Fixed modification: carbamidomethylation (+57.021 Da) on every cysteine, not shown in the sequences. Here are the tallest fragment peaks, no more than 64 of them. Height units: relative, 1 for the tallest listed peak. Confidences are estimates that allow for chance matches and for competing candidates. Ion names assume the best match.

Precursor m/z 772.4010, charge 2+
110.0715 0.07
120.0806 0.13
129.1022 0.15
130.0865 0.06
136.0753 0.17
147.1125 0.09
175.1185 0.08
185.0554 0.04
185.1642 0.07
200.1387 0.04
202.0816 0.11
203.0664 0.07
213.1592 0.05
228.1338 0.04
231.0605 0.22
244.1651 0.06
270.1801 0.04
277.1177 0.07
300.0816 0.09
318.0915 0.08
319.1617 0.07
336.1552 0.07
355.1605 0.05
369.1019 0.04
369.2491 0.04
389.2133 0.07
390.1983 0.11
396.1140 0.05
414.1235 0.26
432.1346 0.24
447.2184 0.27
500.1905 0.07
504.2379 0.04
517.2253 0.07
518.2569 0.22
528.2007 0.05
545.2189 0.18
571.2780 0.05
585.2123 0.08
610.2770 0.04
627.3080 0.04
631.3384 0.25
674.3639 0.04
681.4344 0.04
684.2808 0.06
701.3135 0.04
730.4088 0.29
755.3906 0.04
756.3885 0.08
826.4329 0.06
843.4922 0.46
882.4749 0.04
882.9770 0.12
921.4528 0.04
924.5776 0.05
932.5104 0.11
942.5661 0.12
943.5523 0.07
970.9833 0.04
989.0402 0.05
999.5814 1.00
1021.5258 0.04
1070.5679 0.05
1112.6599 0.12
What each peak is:
y1-H2O: 129.1022
y1-NH3: 130.0865
y1: 147.1125
VI-CO internal: 185.1642
NI-CO internal: 200.1387
SN internal: 202.0816
a2: 203.0664
VI internal: 213.1592
NI internal: 228.1338
b2: 231.0605
IGV internal: 270.1801
b3-H2O: 300.0816
b3: 318.0915
y3: 319.1617
GVIV internal: 369.2491
y4: 390.1983
b4-H2O: 414.1235
b4: 432.1346
y5: 447.2184
a5: 517.2253
y6: 518.2569
b5: 545.2189
b6-NH3: 585.2123
y7: 631.3384
b7-NH3: 684.2808
b7: 701.3135
y8: 730.4088
y9: 843.4922
y10: 942.5661
y11: 999.5814
y12: 1112.6599
Candidate sequences:
1. DDSNIGVIVLAGAGDK (99%)
Monoisotopic mass: 1542.7890 Da
Precursor mass error: -1.0 ppm
Intensity explained: 71%
Protein: 1,4-dihydroxy-2-naphthoyl-CoA synthase (menB, A0ABN3ZE98)
Taxon: Bacillus atrophaeus
Observed mass: 1542.787 Da
Residues whose order the peaks leave open: G14-D15

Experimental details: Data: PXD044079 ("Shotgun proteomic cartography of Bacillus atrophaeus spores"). The sample was prepared from Bacillus atrophaeus ATCC 9372. Conditions of this sample: strain: ATCC 9372; material: spores; extract: SDS-PAGE single band, trypsin digest. Digested with trypsin. Spectrometer: Q Exactive HF.